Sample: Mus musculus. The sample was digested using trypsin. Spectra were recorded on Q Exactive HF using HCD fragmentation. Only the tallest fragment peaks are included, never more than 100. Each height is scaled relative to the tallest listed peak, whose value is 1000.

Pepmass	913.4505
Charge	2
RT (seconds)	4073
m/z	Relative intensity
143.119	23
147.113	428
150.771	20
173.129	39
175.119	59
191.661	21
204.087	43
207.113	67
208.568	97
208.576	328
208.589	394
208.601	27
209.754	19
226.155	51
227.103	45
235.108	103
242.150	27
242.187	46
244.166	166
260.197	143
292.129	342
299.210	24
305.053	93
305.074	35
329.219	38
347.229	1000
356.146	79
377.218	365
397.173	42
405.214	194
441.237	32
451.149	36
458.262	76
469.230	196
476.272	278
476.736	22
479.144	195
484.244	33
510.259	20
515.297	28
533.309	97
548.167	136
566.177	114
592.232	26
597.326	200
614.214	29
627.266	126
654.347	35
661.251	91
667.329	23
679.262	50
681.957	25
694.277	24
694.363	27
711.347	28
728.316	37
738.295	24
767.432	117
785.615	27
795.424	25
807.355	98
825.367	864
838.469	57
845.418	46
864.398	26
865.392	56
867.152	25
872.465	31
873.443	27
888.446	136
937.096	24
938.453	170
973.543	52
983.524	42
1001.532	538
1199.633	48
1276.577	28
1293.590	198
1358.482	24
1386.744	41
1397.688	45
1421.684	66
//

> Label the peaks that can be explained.
147.113 [y1 +K], 260.197 [y2 +L], 347.229 [y3 +S], 476.272 [y4 +E], 627.266 [y5 +C(triox)], 728.316 [y6 +T], 825.367 [y7 +P], 938.453 [y8 +L], 1293.590 [y11 +PEE], 1421.684 [y12 +K], 711.347 [y12++], 235.108 [b2 +YA], 292.129 [b3 +G], 405.214 [b4 +L], 533.309 [b5 +K], 888.446 [b8 +PEE], 1001.532 [b9 +L], 1199.633 [b11 +PT], 242.187 [y2-H2O], 329.219 [y3-H2O], 458.262 [y4-H2O], 807.355 [y7-H2O], 515.297 [b5-H2O], 983.524 [b9-H2O], 207.113 [a2], 377.218 [a4], 973.543 [a9], 226.155 [int(KP)], 227.103 [int(PE)], 242.150 [int(AGL)], 299.210 [int(GLK)], 356.146 [int(PEE)], 441.237 [int(ELPT)], 469.230 [int(PEEL)], 479.144 [int(PTC(triox)E)], 484.244 [int(KPEE)], 566.177 [int(PTC(triox)ES)], 667.329 [int(PEELPT)], 679.262 [int(PTC(triox)ESL)]

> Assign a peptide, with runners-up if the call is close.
{"YAGLKPEELPTC(triox)ESLK": 0.90}

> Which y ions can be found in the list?
y1, y2, y3, y4, y5, y6, y7, y8, y11 and y12.

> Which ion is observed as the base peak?
m/z 347.229 is due to y3, that is, the last 3 residues (SLK), charge 1+.